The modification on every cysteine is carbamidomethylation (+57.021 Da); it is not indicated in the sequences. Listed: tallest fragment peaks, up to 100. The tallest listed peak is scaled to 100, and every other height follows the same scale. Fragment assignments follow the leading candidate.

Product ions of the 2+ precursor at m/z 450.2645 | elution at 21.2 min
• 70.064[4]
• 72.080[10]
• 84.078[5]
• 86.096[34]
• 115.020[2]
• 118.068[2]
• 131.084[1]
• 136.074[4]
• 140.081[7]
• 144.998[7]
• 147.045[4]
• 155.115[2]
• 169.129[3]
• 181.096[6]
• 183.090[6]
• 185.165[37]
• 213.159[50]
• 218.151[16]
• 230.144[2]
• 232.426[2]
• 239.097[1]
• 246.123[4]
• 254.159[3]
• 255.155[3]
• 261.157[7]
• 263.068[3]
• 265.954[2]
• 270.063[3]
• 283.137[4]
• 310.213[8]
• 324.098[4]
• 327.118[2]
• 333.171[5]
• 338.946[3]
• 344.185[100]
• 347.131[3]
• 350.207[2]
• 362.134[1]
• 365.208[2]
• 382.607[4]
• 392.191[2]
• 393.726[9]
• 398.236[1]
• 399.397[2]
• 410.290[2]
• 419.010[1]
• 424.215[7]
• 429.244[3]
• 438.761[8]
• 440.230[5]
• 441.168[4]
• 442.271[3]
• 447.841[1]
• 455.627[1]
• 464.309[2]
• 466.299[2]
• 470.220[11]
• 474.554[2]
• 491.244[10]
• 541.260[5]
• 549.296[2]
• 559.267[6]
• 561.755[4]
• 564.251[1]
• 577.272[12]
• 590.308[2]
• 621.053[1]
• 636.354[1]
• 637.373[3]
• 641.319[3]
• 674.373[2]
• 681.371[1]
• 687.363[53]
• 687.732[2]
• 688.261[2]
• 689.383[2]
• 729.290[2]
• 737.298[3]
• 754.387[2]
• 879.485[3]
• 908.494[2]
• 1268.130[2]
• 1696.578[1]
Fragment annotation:
| m/z | ion |
|---|---|
| 218.15 | y2 |
| 333.17 | y3 |
| 491.24 | y5 |
| 246.12 | y5(2+) |
| 590.31 | y6 |
| 687.36 | y7 |
| 344.19 | y7(2+) |
| 393.73 | y8(2+) |
| 213.16 | b2 |
| 310.21 | b3 |
| 466.30 | b5 |
| 185.17 | a2 |
| 470.22 | PVGTD internal |
| 541.26 | PVGTDA internal |
| 70.06 | immonium P |
| 72.08 | immonium V |
| 86.10 | immonium L/I |
Putative IDs:
* IVPVGTDAK 99%
Calculated mass: 898.5124 Da
Mass error: +2.3 ppm
Matched intensity: 64%
Bond coverage: 7 of 8
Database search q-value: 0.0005
From protein: Glycine cleavage system P protein (L484_019506, W9RBP3)
Residues: 700-708
Observed mass: 898.514 Da
Order not shown by the fragments: A8-K9

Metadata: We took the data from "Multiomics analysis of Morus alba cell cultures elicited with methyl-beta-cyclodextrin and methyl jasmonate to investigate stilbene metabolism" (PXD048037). Species of origin: Morus alba. Conditions of this sample: material: suspension culture cells; extract: total protein, phenol extraction, tryptic digest; time: 24 h. Protease for the digest: trypsin. The instrument was 6550 iFunnel Q-TOF LC/MS, and the fragmentation method was CID.